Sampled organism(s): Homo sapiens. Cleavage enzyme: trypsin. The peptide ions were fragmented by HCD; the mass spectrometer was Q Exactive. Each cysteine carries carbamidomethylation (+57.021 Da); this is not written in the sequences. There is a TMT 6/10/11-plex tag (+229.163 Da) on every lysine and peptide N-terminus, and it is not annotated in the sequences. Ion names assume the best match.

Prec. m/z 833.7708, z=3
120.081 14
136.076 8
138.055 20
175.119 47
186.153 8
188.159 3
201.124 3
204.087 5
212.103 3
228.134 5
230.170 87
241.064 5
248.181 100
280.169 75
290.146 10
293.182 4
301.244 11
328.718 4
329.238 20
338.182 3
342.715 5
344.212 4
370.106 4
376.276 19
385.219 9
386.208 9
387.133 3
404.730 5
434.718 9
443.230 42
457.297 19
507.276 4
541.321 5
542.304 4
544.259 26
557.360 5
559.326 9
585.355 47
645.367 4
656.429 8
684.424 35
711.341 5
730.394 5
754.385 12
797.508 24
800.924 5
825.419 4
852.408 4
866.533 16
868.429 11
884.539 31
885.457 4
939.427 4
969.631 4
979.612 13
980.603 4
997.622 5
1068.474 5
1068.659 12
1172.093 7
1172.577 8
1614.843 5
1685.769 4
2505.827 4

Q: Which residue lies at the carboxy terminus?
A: Residue: arginine (R).

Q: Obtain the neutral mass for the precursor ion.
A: Computed: 2498.291 Da. Method: (m/z − 1.00728) × 3.

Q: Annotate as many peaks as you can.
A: 175.119 is y1 | 290.146 is y2 | 559.326 is y4 | 280.169 is y4²⁺ | 386.208 is y6²⁺ | 885.457 is y7 | 443.230 is y7²⁺ | 544.259 is y9²⁺ | 329.238 is b1 | 457.297 is b2 | 585.355 is b3 | 684.424 is b4 | 797.508 is b5 | 884.539 is b6 | 997.622 is b7 | 1068.659 is b8 | 1614.843 is b13 | 541.321 is y4-H2O | 542.304 is y4-NH3 | 754.385 is y6-NH3 | 868.429 is y7-NH3 | 434.718 is y7-NH3²⁺ | 1685.769 is y15-NH3 | 866.533 is b6-H2O | 979.612 is b7-H2O | 980.603 is b7-NH3 | 301.244 is a1 | 557.360 is a3 | 656.429 is a4 | 969.631 is a7 | 201.124 is int LS | 212.103 is int NP | 228.134 is int QV | 385.219 is int DLR | 230.170 is intact tag

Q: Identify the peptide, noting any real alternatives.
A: VQQVLSLATQDSDNPDLRDR
Probability correct: 0.99
Close rivals: none close